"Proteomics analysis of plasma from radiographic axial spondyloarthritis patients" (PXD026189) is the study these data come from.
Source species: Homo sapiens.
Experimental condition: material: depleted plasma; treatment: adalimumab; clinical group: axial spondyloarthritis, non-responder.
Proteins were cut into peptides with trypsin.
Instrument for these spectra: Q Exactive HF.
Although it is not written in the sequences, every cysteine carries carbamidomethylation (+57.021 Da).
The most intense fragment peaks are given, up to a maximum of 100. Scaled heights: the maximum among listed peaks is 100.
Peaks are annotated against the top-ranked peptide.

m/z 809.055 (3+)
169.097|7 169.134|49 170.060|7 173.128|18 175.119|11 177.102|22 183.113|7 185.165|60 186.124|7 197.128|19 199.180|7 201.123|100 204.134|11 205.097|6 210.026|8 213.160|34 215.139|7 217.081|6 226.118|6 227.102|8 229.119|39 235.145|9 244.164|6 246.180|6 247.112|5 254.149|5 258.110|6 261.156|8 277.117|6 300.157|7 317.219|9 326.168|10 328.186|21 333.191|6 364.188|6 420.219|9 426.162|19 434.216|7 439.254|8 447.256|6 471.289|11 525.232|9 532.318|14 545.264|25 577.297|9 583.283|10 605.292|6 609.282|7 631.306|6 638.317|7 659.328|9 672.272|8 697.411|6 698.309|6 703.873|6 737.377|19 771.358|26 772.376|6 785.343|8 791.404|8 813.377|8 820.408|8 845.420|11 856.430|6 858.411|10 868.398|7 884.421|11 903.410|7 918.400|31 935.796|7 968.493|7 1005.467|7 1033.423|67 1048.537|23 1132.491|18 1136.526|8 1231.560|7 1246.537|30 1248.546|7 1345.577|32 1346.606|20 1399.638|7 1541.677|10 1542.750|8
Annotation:
- 185.17: a(2)
- 213.16: b(2)
- 328.19: b(3)
- 333.19: y(2)
- 420.22: y(3)
- 426.16: DFY internal
- 525.23: VDFY internal
- 583.28: y(4)
- 638.32: b(5)
- 698.31: y(5)
- 737.38: b(6)
- 771.36: y(13) 2+
- 856.43: a(7)
- 884.42: b(7)
- 918.40: y(7)
- 1033.42: y(8)
- 1132.49: y(9)
- 1246.54: y(10)
Peptide candidates:
1. LVDFYVM[Oxidation]PVVNVDGYDYSWK (99%)
PTMs: oxidation on M7
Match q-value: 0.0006
Species: Homo sapiens
Measured neutral mass: 2424.143 Da
Residues whose order the peaks leave open: L1-V2, F4-Y5, P8-V10, G14-Y15, W19-K20